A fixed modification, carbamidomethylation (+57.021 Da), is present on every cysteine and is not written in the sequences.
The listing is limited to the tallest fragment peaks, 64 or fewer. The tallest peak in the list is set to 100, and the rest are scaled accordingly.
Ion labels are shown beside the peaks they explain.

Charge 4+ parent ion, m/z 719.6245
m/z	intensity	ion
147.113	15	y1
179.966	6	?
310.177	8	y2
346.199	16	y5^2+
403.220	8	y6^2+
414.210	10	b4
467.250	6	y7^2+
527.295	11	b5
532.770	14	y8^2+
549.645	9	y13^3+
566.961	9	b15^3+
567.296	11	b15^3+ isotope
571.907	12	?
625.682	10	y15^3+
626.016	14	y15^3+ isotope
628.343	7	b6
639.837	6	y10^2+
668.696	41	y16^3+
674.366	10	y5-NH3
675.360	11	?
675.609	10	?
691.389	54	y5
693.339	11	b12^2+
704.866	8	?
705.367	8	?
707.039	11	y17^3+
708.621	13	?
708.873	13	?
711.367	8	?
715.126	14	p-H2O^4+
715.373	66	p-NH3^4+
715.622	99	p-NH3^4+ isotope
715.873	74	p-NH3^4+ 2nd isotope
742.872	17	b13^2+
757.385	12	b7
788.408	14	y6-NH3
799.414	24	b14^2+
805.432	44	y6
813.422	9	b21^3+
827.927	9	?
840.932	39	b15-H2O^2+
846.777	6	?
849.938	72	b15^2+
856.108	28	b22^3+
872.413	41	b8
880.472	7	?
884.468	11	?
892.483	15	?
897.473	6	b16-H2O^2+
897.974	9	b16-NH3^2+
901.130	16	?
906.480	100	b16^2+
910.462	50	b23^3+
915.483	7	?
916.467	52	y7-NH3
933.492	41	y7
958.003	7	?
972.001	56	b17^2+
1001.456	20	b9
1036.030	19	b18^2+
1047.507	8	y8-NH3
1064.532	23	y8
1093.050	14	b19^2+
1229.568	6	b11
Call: RAGELTEDEVERVITIMQNPRQYK
Certainty: very strong
Cleavages seen: 18 of 23
Observed mass: 2874.469 Da
Order not fixed by the main ion series: R1-E4, V10-E11, P20-R21

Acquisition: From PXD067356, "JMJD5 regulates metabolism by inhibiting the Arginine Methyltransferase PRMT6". Species in the dataset: Homo sapiens and Mus musculus. The sample: genotype: JMJD5 catalytically dead mutant. Proteolysis was carried out with trypsin. Data were collected with HCD fragmentation on Orbitrap Fusion Lumos.